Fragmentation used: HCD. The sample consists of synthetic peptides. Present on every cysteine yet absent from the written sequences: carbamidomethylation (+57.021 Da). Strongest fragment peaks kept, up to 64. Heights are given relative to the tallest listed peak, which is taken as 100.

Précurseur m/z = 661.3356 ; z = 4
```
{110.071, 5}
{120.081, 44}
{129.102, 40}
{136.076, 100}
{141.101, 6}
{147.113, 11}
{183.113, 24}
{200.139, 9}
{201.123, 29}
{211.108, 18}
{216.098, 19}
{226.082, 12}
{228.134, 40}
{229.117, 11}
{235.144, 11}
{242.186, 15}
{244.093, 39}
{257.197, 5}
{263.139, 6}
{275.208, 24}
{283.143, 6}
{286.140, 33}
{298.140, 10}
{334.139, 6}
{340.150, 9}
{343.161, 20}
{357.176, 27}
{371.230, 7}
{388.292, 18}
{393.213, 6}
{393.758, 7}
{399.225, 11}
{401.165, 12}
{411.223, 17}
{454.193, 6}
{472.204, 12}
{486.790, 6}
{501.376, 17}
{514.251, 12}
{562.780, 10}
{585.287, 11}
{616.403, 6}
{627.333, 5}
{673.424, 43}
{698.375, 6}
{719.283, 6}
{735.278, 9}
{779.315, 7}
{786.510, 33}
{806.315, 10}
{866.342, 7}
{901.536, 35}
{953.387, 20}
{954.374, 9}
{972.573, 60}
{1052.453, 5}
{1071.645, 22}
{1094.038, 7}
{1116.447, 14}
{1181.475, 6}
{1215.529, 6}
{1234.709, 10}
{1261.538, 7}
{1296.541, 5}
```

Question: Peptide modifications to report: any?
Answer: No, none to report.

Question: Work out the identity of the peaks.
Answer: {"y1 +K": 147.113, "y2 +K": 275.208, "y3 +L": 388.292, "y4 +I": 501.376, "y5 +D": 616.403, "y6 +G": 673.424, "y7 +L": 786.510, "y7++": 393.758, "y8 +D": 901.536, "y9 +A": 972.573, "y9++": 486.790, "y10 +V": 1071.645, "y11 +Y": 1234.709, "y20++": 1094.038, "b2 +IN": 228.134, "b3 +E": 357.176, "y1-H2O": 129.102, "y2-H2O": 257.197, "b2-NH3": 211.108, "b3-NH3": 340.150, "a2": 200.139, "int. EV-CO": 201.123, "int. NE-CO": 216.098, "int. NE-H2O": 226.082, "int. EV": 229.117, "int. YV-CO": 235.144, "int. LK": 242.186, "int. NE": 244.093, "int. YV": 263.139, "int. VAD": 286.140, "int. DAF": 334.139, "int. NEV": 343.161, "int. VADL": 399.225, "int. DLGD": 401.165, "F immonium": 120.081, "Y immonium": 136.076}

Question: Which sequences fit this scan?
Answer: INEVSSSDDKDAFYVADLGDILKK
Estimated confidence: 99%
Lower-ranked matches: n/a

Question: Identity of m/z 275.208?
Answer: The peak at m/z 275.208 belongs to y2, i.e. the last 2 residues (KK), charge 1+.